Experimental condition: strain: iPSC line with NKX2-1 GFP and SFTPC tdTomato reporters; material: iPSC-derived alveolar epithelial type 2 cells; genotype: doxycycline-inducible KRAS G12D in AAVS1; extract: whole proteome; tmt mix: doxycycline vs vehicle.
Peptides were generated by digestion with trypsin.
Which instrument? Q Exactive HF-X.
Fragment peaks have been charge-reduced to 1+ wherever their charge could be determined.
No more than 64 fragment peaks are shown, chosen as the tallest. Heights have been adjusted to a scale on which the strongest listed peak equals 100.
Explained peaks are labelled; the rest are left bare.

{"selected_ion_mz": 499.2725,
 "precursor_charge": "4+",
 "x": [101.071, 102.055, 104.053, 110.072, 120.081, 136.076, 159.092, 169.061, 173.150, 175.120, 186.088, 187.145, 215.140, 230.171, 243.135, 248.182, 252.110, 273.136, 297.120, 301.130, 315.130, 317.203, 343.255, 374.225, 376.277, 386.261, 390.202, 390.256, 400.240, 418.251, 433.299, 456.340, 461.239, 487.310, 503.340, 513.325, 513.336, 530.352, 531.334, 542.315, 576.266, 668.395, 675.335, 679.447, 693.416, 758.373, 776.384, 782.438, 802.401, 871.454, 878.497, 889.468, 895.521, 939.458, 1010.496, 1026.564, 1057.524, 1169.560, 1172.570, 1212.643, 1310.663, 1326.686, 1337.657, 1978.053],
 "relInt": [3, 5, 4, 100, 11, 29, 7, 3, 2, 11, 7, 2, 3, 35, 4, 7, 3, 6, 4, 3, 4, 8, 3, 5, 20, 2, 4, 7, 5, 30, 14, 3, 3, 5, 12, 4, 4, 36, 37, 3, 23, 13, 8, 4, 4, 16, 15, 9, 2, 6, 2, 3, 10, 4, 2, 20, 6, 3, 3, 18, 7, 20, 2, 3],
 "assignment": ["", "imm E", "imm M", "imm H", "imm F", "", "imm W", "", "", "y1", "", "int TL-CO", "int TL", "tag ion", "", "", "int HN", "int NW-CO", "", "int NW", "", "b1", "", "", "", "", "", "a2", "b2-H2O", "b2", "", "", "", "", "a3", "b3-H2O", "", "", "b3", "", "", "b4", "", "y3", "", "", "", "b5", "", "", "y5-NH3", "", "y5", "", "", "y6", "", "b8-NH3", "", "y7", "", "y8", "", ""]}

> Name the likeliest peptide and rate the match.
[TMT6plex]-STLHNWMSEFK[TMT6plex]R
Posterior probability: 99%

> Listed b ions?
b1, b2, b3, b4 and b5.

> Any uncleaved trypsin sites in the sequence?
The missed-cleavage count is 1, with no cut after K11.